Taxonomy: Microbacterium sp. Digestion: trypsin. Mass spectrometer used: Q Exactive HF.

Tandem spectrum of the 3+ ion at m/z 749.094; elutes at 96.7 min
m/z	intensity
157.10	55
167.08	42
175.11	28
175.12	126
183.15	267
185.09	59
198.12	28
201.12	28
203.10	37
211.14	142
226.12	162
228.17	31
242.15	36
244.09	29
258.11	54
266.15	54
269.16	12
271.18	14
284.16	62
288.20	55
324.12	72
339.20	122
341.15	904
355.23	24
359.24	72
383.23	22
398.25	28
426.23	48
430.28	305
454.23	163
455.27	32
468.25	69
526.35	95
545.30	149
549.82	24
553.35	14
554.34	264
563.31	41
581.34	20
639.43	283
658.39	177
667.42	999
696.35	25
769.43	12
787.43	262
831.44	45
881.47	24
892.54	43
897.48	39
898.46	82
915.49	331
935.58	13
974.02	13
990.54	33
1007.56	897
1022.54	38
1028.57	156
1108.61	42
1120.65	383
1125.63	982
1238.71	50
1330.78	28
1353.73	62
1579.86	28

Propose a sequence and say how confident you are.
RGALGVLPQDLPLQELDAAIR
Probability: 0.99

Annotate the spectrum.
667.42 b(7) | 1125.63 y(10) | 341.15 int. PQD | 1007.56 b(10) | 1120.65 b(11) | 915.49 y(8) | 430.28 y(4) | 639.43 a(7) | 183.15 int. LP-28 | 554.34 b(6) | 787.43 y(7) | 658.39 y(6) | 454.23 int. LPQD | 226.12 int. PQ | 1028.57 y(9) | 545.30 y(5) | 211.14 int. LP | 175.12 y(1) | 339.20 int. LPQ | 526.35 a(6) | 898.46 y(8)-17 | 359.24 y(3) | 468.25 int. PLQE | 1353.73 y(12) | 157.10 int. GV | 288.20 y(2) | 258.11 int. QE | 1238.71 y(11) | 892.54 b(9) | 563.31 y(10)^2+ | 897.48 y(8)-18 | 242.15 int. LQ | 990.54 b(10)-17 | 455.27 b(5) | 244.09 int. QD | 398.25 b(4) | 198.12 int. PQ-28 | 1330.78 b(13) | 696.35 int. PLQELD | 271.18 y(2)-17 | 769.43 y(7)-18 | 269.16 b(6)-17^2+

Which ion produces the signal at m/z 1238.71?
The peak at m/z 1238.71 belongs to y(11), i.e. the last 11 residues (LPLQELDAAIR), charge 1+.